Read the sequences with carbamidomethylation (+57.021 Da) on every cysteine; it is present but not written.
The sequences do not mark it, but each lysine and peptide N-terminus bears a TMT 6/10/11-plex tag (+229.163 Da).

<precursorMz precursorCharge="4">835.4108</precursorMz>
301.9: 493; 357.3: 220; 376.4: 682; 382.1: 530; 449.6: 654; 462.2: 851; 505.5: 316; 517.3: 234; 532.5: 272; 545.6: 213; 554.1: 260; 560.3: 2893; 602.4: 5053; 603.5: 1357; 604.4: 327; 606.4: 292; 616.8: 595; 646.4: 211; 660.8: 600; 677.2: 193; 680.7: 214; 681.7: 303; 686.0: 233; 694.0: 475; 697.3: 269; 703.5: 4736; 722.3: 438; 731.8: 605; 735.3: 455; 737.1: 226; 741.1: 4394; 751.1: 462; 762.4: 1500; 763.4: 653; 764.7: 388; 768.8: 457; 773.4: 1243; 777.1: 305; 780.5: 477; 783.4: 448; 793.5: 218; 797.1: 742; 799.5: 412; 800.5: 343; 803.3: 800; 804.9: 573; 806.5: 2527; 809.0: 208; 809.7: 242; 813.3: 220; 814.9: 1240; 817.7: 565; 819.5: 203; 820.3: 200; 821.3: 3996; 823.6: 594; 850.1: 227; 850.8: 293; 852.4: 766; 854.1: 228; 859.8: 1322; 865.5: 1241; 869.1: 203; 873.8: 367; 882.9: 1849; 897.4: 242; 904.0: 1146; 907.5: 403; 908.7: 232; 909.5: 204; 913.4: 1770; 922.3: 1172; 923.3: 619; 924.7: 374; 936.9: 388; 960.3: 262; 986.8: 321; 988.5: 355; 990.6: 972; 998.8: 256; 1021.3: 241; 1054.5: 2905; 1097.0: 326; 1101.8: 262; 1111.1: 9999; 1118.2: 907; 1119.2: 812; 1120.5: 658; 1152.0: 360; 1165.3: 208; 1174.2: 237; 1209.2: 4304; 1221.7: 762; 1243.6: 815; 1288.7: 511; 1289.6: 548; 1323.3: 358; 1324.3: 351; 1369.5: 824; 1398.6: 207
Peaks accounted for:
462.2 → y5^2
602.4 → y3
603.5 → y3+i
646.4 → b4
703.5 → b15^3
741.1 → b16^3
762.4 → y4
763.4 → y4+i
773.4 → b17^3
783.4 → b5
806.5 → b18^3
814.9 → y17^3
859.8 → b19^3
897.4 → b6
913.4 → b20^3
922.3 → y5
923.3 → y5+i
990.6 → b14^2
1021.3 → y6
1054.5 → b15^2
1111.1 → b16^2
1118.2 → y7
1119.2 → y7+i
1209.2 → b18^2
1369.5 → b20^2
Best candidate: VGPYHNPQ[Deamidated]ETYHYYQLPVCCPEK (40%) / VGPYHN[Deamidated]PQETYHYYQLPVCCPEK (35%) / VGPYHNPQETYHYYQ[Deamidated]LPVCCPEK (5%) / VGPYHNPQETYHYYQLPVCCPEK via the M+1 peak (5%)
Organism: Homo sapiens
Measured neutral mass: 3337.614 Da

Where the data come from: Biological source: Homo sapiens. The sample: run type: fraction series; material: hiPSC-derived pancreatic endocrine cells and adult pancreatic islets (mixed in TMT pool); extract: basic pH reversed-phase peptide fraction. Proteins were subjected to digestion with trypsin. The mass spectrometer used was Orbitrap Fusion, with CID as the fragmentation method. The fragment scans are low resolution (about ±0.5 m/z).